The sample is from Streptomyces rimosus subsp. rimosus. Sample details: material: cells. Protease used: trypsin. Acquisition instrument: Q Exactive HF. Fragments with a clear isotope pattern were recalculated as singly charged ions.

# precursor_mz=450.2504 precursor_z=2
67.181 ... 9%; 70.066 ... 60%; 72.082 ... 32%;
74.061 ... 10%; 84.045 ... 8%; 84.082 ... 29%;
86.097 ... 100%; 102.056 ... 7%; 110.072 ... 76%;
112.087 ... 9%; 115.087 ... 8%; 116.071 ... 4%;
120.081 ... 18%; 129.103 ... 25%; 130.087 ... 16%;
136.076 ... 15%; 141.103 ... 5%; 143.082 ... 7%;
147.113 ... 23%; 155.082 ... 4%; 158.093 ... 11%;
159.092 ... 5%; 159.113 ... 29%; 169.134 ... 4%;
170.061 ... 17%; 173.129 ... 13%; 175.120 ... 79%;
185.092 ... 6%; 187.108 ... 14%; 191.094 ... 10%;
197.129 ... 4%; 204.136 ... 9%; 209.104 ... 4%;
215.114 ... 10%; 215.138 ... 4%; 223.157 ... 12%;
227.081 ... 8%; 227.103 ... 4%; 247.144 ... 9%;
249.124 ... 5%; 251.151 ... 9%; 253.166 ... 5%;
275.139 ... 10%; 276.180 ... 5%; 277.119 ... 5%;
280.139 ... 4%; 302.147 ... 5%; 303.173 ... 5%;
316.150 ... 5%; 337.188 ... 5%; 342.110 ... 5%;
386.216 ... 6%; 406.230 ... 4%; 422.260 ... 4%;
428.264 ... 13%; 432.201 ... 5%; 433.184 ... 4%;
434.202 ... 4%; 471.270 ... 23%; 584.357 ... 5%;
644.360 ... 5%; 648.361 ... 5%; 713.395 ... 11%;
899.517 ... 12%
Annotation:
86.097 → Imm-L/I
175.120 → y1
70.066 → Imm-P
72.082 → Imm-V
159.113 → a2
471.270 → y5
187.108 → b2
158.093 → y1-NH3
713.395 → y7
112.087 → Imm-R-NH3
84.045 → Imm-E-H2O
102.056 → Imm-E
584.357 → y6
303.173 → y3
316.150 → b3
Possible sequences:
* SVELPAGAR - 0.98
PTMs: none
Formula: C38H66N12O13
Calculated monoisotopic mass: 898.4872 Da
Cleavages seen: 5 of 8
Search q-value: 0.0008
Protein match: NAD kinase (ppnK, A0ABY3Z961)
Location: 281-289